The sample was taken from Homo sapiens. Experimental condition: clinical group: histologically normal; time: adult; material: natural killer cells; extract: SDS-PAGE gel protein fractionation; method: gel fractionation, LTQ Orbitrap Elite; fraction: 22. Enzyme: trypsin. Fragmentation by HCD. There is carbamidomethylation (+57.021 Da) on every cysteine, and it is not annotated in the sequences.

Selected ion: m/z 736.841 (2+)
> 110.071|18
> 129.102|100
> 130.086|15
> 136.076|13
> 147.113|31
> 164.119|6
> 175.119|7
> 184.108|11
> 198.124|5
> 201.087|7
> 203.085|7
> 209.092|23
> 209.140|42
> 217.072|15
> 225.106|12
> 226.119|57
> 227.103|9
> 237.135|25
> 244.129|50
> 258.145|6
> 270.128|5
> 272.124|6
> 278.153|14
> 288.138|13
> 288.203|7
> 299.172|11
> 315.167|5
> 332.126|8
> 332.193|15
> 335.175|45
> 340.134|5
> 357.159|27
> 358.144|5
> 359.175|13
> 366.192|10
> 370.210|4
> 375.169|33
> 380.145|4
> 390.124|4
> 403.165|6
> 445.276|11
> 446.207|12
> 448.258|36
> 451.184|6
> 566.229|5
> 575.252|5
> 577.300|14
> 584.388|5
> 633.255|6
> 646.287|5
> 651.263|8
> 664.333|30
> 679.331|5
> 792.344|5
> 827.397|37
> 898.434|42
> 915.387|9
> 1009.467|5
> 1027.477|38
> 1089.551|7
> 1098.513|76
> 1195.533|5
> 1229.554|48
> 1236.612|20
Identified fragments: 147.113 = y1, 278.153 = y2, 335.175 = y3, 448.258 = y4, 577.300 = y5, 664.333 = y6, 827.397 = y7, 898.434 = y8, 1027.477 = y9, 1098.513 = y10, 1229.554 = y11, 679.331 = y12²⁺, 244.129 = b2, 375.169 = b3, 446.207 = b4, 575.252 = b5, 646.287 = b6, 1195.533 = b11, 129.102 = y1-H2O, 130.086 = y1-NH3, 1009.467 = y9-H2O, 226.119 = b2-H2O, 227.103 = b2-NH3, 357.159 = b3-H2O, 358.144 = b3-NH3, 201.087 = int AE, 203.085 = int MA, 272.124 = int AEA, 332.126 = int MAE, 380.145 = int YSE, 403.165 = int MAEA, 451.184 = int EAYS, 136.076 = imm(Y)
Peptide candidates:
- DKMAEAYSEIGMK (99%)
Mods: none | Chemical formula: C62H101N15O22S2 | Theoretical neutral mass: 1471.6687 Da | Explained intensity: 70% | Precursor neutral mass: 1471.667 Da | Residues whose order the peaks leave open: none